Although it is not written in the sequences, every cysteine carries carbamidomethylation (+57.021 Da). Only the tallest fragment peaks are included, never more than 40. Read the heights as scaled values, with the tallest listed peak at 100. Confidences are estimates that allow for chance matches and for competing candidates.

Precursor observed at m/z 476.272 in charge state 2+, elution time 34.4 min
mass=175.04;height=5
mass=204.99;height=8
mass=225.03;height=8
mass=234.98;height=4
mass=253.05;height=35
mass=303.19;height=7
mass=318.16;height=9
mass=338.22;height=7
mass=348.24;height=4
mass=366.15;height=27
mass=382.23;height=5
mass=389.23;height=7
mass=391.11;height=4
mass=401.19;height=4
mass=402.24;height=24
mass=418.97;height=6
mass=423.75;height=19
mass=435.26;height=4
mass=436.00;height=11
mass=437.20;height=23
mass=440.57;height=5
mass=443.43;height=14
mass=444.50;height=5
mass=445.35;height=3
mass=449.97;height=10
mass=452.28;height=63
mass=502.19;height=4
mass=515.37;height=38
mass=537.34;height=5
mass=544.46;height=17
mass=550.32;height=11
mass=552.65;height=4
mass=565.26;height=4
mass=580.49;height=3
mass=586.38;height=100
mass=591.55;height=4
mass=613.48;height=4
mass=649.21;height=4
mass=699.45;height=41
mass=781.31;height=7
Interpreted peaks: 175.04 is y1, 225.03 is a2, 253.05 is b2, 303.19 is y2, 338.22 is a3, 348.24 is b3-H2O, 366.15 is b3, 402.24 is y3, 437.20 is b4, 515.37 is y4, 550.32 is b5, 586.38 is y5, 699.45 is y6
Best candidate: S(+27.99)HLAIVQR
Assignment confidence: 60%
Other contenders: (+27.99)-SHLAIVQR (confidence 30%)
Positional isomers that this scan does not fully resolve.

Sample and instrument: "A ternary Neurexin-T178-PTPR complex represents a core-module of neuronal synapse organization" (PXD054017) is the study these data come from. The study covers Mus musculus and Rattus norvegicus. Sample conditions: material: brain membrane fraction; genotype: NRX3 knockout; treatment: affinity purification with anti-NRX3; method: Orbitrap Elite, CID top10. Digestion of the proteins employed trypsin. Fragmentation technique: CID. MS2 resolution: low (0.5 m/z tolerance).